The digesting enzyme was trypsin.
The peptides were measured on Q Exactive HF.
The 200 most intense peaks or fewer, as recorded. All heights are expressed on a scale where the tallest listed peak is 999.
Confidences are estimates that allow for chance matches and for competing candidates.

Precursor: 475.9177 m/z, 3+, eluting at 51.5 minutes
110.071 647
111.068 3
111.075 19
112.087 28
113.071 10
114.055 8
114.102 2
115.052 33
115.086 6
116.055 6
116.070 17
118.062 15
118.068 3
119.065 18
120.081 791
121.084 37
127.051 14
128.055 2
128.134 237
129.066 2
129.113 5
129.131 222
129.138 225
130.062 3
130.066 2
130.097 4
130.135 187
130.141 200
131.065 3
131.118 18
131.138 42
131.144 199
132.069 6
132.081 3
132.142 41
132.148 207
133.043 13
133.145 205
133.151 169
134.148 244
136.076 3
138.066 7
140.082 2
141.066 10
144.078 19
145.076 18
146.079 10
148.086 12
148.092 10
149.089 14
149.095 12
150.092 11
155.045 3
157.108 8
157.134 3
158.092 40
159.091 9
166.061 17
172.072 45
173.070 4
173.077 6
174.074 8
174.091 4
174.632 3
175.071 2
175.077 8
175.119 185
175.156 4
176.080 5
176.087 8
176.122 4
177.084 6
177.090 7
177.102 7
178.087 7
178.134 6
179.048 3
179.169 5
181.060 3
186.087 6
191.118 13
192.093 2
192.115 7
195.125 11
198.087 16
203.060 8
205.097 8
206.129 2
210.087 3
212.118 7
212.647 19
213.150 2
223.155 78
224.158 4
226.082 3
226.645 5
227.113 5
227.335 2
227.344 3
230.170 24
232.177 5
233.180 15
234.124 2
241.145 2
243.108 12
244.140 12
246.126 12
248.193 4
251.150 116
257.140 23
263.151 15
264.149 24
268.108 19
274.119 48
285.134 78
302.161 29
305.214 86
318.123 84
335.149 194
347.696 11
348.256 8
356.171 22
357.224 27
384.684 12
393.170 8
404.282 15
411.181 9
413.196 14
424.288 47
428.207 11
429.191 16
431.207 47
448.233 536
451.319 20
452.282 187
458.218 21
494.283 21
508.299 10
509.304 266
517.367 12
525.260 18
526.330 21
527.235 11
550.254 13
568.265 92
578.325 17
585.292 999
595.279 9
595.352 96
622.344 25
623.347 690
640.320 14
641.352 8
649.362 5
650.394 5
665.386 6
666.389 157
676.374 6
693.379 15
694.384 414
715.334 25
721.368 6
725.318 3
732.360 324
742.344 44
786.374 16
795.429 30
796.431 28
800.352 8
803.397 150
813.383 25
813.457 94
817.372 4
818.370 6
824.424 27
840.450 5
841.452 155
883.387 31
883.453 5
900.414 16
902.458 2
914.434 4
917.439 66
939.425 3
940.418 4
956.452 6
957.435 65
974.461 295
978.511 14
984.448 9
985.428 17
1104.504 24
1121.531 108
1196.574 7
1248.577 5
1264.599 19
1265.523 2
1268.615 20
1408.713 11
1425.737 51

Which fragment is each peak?
110.071	immonium H
111.075	immonium H M+1
112.087	immonium R-NH3
120.081	immonium F
121.084	immonium F M+1
128.134	reporter ion
129.113	immonium R
129.131	reporter ion
129.138	reporter ion
130.135	reporter ion
130.141	reporter ion
131.138	reporter ion
131.144	reporter ion
132.142	reporter ion
132.148	reporter ion
133.043	immonium C(cam)
133.145	reporter ion
133.151	reporter ion
134.148	reporter ion
144.078	int(GN-CO)
157.108	y1-H2O
158.092	y1-NH3
172.072	int(GN)
173.077	int(GN) M+1
175.119	y1
186.087	int(NA)
223.155	int(HL-CO)
224.158	int(HL-CO) M+1
243.108	int(GNA)
251.150	int(HL)
257.140	int(FH-CO)
285.134	int(FH)
305.214	intact tag
318.123	y2-NH3
335.149	y2
356.171	int(AFH)
411.181	int(HLC(+57.02))
424.288	a1
431.207	y3-NH3
448.233	y3
452.282	b1
509.304	b2
568.265	y4-NH3
585.292	y4
595.352	a3
623.347	b3
666.389	a4
676.374	b4-H2O
694.384	b4
715.334	y5-NH3
732.360	y5
786.374	y6-NH3
803.397	y6
813.457	a5
824.424	b5-NH3
841.452	b5
900.414	y7-NH3
917.439	y7
957.435	y8-NH3
974.461	y8
978.511	b6
1425.737	precursor

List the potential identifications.
1. (+304.21)-FGNAFHLC(+57.02)R, probability 99%

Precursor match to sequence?
The theoretical value, m/z 475.9175, yields a relative error of +0.3 ppm.